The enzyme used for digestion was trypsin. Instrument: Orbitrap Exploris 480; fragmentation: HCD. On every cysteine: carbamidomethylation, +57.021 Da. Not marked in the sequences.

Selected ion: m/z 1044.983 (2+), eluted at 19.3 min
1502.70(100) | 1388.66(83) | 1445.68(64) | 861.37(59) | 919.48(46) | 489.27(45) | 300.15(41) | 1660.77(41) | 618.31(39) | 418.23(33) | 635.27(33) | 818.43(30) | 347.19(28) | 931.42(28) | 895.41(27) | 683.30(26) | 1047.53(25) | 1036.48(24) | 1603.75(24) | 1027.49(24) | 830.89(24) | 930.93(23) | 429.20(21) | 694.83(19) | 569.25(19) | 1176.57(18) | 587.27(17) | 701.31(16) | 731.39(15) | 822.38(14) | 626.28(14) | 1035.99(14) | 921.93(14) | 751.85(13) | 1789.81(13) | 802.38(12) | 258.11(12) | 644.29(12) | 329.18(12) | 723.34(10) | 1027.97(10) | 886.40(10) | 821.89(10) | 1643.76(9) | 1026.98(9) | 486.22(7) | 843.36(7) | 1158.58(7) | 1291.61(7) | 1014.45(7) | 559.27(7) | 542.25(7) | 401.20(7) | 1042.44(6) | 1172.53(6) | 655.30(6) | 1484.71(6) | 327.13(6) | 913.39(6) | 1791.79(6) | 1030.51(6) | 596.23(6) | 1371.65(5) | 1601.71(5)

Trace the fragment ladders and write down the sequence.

The uncharged mass of the precursor at m/z 1044.983 (2+) is 2087.951 Da.

The y series goes from the C-terminus, and its starting value is water plus a proton (19.018):
y? 347.19: +328.17 = a gap, not read here
y? 418.23: +71.04 = A
y? 489.27: +71.04 = A
y? 618.31: +129.04 = E
y? 731.39: +113.08 = L/I
y? 818.43: +87.04 = S
y? 919.48: +101.05 = T
y? 1047.53: +128.05 = Q
y? 1176.57: +129.04 = E
y? 1291.61: +115.04 = D
y? 1388.66: +97.05 = P
y? 1445.68: +57.02 = G
y? 1502.70: +57.02 = G
y? 1603.75: +101.05 = T
y? 1660.77: +57.02 = G
y? 1789.81: +129.04 = E
Beyond the last y ion, up to the whole peptide (MH+): 299.15 = a gap consistent with L/I + W

Take a proton (1.007) as the start and read the b series from the N-terminus:
b? 300.15: +299.14 = a gap, not read here
b? 429.20: +129.05 = E
b? 486.22: +57.02 = G
b? 587.27: +101.05 = T
b? 644.29: +57.02 = G
b? 701.31: +57.02 = G
b? 913.39: +212.08 = a gap consistent with D + P
b? 1042.44: +129.05 = E

Together the steps give (299.14 Da)EGTGGPDEQTSLEAA(328.17 Da), with each open stretch written as its mass. Leu and Ile weigh the same, so both are written L.

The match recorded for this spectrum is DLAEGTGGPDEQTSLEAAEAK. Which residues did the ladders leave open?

DLA weighs 299.148, for the gap of 299.14.
EAK weighs 328.175, for the gap of 328.17.
The whole peptide comes to 2087.949 Da, against 2087.951 measured.

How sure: confident
Interpreted peaks: 258.11 (internal EQ); 300.15 (b3); 327.13 (internal GGPD); 329.18 (y3-H2O); 347.19 (y3); 401.20 (y4-NH3); 418.23 (y4); 429.20 (b4); 486.22 (b5); 489.27 (y5); 559.27 (a6); 569.25 (b6-H2O); 587.27 (b6); 618.31 (y6); 626.28 (b7-H2O); 644.29 (b7); 683.30 (b8-H2O); 694.83 (y13++); 701.31 (b8); 723.34 (y14++); 731.39 (y7); 751.85 (y15++); 802.38 (y16++); 818.43 (y8); 821.89 (y17-H2O++); 822.38 (y17-NH3++); 830.89 (y17++); 886.40 (y18-H2O++); 895.41 (y18++); 913.39 (b10); 919.48 (y9); 921.93 (y19-H2O++); 930.93 (y19++); 931.42 (y19++ isotope); 1030.51 (y10-NH3); 1035.99 (prec-H2O++); 1036.48 (prec-NH3++); 1042.44 (b11); 1047.53 (y10); 1158.58 (y11-H2O); 1176.57 (y11); 1291.61 (y12); 1388.66 (y13); 1445.68 (y14); 1484.71 (y15-H2O); 1502.70 (y15); 1603.75 (y16); 1660.77 (y17); 1789.81 (y18)